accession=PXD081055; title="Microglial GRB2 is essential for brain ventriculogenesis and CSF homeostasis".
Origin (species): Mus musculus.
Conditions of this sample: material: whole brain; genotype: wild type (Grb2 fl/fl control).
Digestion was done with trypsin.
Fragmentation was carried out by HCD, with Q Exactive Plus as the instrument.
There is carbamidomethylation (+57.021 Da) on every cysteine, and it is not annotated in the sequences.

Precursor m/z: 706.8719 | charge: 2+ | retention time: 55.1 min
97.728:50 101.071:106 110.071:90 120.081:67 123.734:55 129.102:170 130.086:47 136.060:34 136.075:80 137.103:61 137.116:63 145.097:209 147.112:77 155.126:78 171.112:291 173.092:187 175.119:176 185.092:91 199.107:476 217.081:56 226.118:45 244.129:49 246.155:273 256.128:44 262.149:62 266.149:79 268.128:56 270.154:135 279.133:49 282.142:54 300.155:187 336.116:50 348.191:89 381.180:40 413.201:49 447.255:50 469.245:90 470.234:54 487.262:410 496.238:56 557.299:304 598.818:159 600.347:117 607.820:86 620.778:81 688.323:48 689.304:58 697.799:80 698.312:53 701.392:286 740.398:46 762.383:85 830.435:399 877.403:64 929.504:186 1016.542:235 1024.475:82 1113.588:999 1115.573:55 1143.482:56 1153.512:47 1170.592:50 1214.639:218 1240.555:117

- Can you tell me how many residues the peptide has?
  Residues: 13.

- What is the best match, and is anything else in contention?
  TPTPSVETLPQSR
Reliability: 0.99
Also possible: nothing close

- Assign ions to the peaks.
  - 101.071: Imm-Q
- 171.112: a2
- 175.119: y1
- 185.092: int. PS
- 199.107: b2
- 226.118: int. PQ
- 262.149: y2
- 282.142: b3-18
- 300.155: b3
- 413.201: int. PSVE
- 470.234: y4-17
- 487.262: y4
- 557.299: y10(2+)
- 598.818: y11-18(2+)
- 600.347: y5
- 607.820: y11(2+)
- 701.392: y6
- 830.435: y7
- 929.504: y8
- 1016.542: y9
- 1113.588: y10
- 1214.639: y11

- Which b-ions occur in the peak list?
  b2 and b3.